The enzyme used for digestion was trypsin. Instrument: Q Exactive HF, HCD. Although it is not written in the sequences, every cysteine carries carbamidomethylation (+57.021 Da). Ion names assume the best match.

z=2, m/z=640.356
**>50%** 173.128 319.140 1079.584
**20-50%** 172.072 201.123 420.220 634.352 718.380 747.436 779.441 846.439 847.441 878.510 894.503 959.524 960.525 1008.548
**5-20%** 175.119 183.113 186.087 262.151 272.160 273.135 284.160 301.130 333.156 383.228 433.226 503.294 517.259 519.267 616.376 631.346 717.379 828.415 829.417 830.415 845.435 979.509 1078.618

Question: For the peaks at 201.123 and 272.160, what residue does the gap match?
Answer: Gap 71.037: alanine (A), residue mass 71.037.

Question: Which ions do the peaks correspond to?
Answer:
* 175.119 = y1 +R
* 262.151 = y2 +S
* 420.220 = y4 +GT
* 634.352 = y5 +K[+86.0368]
* 747.436 = y6 +L
* 894.503 = y7 +F
* 1008.548 = y8 +N
* 1079.584 = y9 +A
* 201.123 = b2 +TV
* 272.160 = b3 +A
* 183.113 = b2-H2O
* 173.128 = a2
* 631.346 = precursor-H2O^2
* 186.087 = int AN
* 333.156 = int ANF

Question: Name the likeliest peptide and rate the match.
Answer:
* TVANFLK[+86.0368]GTSR (highly likely)

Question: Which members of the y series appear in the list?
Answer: y1, y2, y4, y5, y6, y7, y8 and y9.